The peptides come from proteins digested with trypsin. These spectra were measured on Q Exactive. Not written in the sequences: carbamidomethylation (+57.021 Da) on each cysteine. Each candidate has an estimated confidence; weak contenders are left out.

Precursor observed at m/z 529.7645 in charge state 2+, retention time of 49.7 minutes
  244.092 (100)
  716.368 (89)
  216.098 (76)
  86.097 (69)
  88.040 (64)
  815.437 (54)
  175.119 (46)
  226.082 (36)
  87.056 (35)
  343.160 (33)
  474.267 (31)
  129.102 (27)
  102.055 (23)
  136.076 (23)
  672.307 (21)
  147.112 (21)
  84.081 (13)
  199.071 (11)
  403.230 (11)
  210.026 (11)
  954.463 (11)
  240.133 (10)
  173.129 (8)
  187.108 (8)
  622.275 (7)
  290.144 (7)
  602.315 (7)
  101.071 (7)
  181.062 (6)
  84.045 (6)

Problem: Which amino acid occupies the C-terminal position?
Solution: Residue: arginine (R).

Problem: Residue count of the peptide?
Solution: Residue count: 9.

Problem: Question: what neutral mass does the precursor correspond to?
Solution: Using (m/z − 1.00728) × 2, the mass is 1057.514 Da.

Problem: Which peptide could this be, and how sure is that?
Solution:
1. NEVNQAIDR (firm)

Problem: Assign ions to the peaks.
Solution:
84.045	imm(E-H2O)
86.097	imm(L/I)
87.056	a(1)
88.040	imm(D)
101.071	imm(Q)
102.055	imm(E)
175.119	y(1)
216.098	a(2)
226.082	b(2)-H2O
244.092	b(2)
290.144	y(2)
343.160	b(3)
403.230	y(3)
474.267	y(4)
716.368	y(6)
815.437	y(7)

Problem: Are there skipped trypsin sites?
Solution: No missed cleavages.

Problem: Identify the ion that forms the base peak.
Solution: m/z 244.092 is due to b(2), that is, the first 2 residues (NE), charge 1+.

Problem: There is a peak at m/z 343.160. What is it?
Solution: The ion at m/z 343.160 is b(3), corresponding to the first 3 residues (NEV), charge 1+.